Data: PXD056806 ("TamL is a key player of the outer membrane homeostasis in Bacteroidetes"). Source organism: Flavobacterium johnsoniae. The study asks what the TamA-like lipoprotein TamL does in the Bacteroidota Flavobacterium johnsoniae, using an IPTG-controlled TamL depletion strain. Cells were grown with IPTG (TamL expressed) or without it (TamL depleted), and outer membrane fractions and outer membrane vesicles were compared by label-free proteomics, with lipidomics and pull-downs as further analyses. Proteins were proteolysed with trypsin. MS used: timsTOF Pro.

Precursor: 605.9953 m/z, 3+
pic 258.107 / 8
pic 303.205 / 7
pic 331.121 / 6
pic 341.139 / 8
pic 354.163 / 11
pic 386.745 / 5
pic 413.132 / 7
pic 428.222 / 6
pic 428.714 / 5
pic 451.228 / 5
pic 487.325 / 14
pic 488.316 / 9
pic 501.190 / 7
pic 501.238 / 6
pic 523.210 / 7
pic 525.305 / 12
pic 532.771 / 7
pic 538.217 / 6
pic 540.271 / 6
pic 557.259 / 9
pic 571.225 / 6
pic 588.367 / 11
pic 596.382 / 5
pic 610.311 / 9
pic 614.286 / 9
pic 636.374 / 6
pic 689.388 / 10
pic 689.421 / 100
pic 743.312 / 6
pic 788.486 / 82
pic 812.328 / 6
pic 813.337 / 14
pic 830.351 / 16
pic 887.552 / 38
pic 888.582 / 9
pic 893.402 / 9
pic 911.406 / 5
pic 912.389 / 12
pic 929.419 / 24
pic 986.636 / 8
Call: GDAQELESVVVTTALGVK
Match confidence: 0.99
Modified residues: none; Chemical formula: C78H134N20O29; Monoisotopic mass: 1814.9626 Da; Matched intensity: 69%; Bonds covered: 10 of 17; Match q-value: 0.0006; From protein: SusC-like TonB-dependent receptor (Fjoh_0403, A5FMY7); Precursor neutral mass: 1814.964 Da
Fragment annotation:
mz,ion
258.107,QE internal
303.205,y3
487.325,y5
501.190,b5
588.367,y6
614.286,b6
689.421,y7
743.312,b7
788.486,y8
812.328,b8-H2O
813.337,b8-NH3
830.351,b8
887.552,y9
911.406,b9-H2O
912.389,b9-NH3
929.419,b9
986.636,y10